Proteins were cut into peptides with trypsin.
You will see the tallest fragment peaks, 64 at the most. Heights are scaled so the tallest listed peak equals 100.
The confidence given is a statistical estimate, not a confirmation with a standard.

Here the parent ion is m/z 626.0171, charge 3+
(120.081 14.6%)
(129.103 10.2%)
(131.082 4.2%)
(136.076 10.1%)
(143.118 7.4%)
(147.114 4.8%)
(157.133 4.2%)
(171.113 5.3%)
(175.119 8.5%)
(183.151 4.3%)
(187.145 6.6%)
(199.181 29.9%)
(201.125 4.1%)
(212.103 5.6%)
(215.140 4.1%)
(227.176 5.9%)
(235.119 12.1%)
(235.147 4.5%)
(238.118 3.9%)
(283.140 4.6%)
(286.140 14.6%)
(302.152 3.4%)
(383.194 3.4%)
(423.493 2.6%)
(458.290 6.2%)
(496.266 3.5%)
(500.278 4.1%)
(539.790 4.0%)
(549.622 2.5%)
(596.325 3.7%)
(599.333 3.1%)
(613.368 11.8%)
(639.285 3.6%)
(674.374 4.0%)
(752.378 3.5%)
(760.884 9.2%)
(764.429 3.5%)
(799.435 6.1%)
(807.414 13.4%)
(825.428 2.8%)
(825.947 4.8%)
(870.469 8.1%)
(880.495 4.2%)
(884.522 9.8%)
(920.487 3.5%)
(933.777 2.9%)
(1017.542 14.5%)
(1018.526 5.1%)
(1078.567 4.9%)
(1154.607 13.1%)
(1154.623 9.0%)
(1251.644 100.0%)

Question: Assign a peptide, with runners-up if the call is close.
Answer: LIGLDIPHFAADLPLN[Deamidated]R
Posterior probability: 0.95

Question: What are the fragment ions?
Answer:
ion	m/z
imm(F)	120.081
int IG-28	143.118
int IG	171.113
y1	175.119
a2	199.181
b2	227.176
int PH	235.119
int GLD	286.140
y4	500.278
y5	613.368
int PHFAAD	639.285
y7	799.435
y15^2	825.428
y8	870.469
y9	1017.542
y10	1154.607
y11	1251.644

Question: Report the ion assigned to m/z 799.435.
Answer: Ion: y7. m/z: 799.435. Corresponds to the last 7 residues (ADLPLNR), charge 1+.

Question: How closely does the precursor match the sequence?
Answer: Theory gives m/z 626.0158; the error is then +2.1 ppm.

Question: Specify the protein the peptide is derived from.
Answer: Receptor-type tyrosine-protein phosphatase O (PTPRO, Q16827), residues 947 to 963.

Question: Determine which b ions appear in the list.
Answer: b2.